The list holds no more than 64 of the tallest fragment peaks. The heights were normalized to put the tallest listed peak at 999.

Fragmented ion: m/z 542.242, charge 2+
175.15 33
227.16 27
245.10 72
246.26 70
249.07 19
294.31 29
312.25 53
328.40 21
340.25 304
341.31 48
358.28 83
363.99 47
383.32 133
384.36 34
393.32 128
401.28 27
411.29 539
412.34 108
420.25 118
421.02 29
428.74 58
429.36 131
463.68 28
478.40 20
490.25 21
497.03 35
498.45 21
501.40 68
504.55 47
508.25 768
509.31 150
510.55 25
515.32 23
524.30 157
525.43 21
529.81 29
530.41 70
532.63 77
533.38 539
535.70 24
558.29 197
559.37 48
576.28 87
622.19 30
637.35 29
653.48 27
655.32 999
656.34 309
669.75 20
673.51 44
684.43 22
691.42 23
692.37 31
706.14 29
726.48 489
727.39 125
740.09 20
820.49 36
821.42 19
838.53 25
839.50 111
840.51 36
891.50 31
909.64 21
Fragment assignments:
y1: 175.15
y3: 393.32
y4: 508.25
y5: 655.32
y6: 726.48
y7: 839.50
y7++: 420.25
b2: 245.10
b3: 358.28
b4: 429.36
b5: 576.28
b6: 691.42
b7: 838.53
b8: 909.64
y4-H2O: 490.25
y5-H2O: 637.35
b2-H2O: 227.16
b3-H2O: 340.25
b5-H2O: 558.29
b6-H2O: 673.51
b7-H2O: 820.49
b8-H2O: 891.50
b4-H2O or y7-H2O++: 411.29
precursor-H2O++: 533.38
y4 13C: 509.31
b5-H2O 13C: 559.37
y5 13C: 656.34
y6 13C: 727.39
y7 13C: 840.51
ID: EDLAFDM[+15.9949]AR 99%
Modified residues: oxidation on M7
Formula: C45H70N12O17S
Monoisotopic mass: 1082.4703 Da
Matched intensity: 78%
Backbone bonds with an ion: 7 of 8
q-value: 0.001
Neutral mass: 1082.469 Da

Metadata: Species listed for the study: Bathymodiolus thermophilus and Bathymodiolus azoricus. Recorded for this sample: material: gill tissue. The digestion used trypsin. Low-resolution MS/MS; allow 0.5 m/z on fragment masses.